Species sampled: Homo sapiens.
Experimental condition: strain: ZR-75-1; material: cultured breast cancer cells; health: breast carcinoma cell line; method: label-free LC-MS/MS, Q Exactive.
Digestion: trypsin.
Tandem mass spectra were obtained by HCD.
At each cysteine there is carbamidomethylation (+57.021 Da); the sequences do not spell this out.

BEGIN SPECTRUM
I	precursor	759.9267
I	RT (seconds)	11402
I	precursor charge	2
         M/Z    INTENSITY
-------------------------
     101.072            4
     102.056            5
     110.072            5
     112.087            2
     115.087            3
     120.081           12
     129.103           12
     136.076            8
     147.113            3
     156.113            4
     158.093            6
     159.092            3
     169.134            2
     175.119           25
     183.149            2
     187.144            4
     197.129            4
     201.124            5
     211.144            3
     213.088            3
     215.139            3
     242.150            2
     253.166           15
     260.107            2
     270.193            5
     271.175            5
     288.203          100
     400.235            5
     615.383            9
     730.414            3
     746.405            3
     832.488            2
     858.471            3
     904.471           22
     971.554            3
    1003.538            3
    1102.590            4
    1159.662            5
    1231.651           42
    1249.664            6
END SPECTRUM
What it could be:
1. IRFMLQDVIDLR, about even, 50%
2. IRFMLQDVLDLR, about even, 50%
The I/L forms fit the peaks equally well.
Neutral mass: 1517.839 Da
Peak identities (top candidate): 288.203 is y2, 1231.651 is b10, 175.119 is y1, 904.471 is b7, 253.166 is b2-NH3, 120.081 is immonium F, 615.383 is y5, 158.093 is y1-NH3, 1249.664 is y10, 400.235 is b3-NH3, 271.175 is y2-NH3, 270.193 is b2, 101.072 is immonium Q, 1102.590 is y9, 971.554 is y8, 1003.538 is b8, 730.414 is y6, 858.471 is y7, 242.150 is LQ internal, 112.087 is immonium R-NH3